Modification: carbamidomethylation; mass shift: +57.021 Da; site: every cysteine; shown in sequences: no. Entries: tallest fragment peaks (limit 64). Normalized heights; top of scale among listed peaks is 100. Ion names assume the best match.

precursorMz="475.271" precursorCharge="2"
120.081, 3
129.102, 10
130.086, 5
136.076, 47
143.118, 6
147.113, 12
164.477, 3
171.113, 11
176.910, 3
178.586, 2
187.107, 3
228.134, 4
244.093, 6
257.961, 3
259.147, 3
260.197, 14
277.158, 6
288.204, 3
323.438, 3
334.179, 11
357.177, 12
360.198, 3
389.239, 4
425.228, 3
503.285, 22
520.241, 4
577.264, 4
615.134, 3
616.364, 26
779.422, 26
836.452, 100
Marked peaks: y1 = 147.113, y2 = 260.197, y3 = 389.239, y4 = 503.285, y5 = 616.364, y6 = 779.422, y7 = 836.452, b2 = 171.113, b3 = 334.179, y1-18 = 129.102, y1-17 = 130.086, a2 = 143.118, LN internal = 228.134, NE internal = 244.093, LNE internal = 357.177, YLNE internal = 520.241, imm. Y = 136.076
Best hit: LGYLNELK (confidence 99%)
PTMs: none | Calculated monoisotopic mass: 948.5280 Da | Explained intensity: 87% | Bonds covered: 7 of 7 | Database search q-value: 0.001 | Measured neutral mass: 948.527 Da | Residues whose order the peaks leave open: none

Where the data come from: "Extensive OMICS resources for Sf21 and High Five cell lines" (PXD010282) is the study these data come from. The study's record names Spodoptera frugiperda and Trichoplusia ni. The enzyme used for digestion was trypsin. These are deconvoluted peaks, so an ion of higher charge, the precursor included, can appear at its 1+ m/z.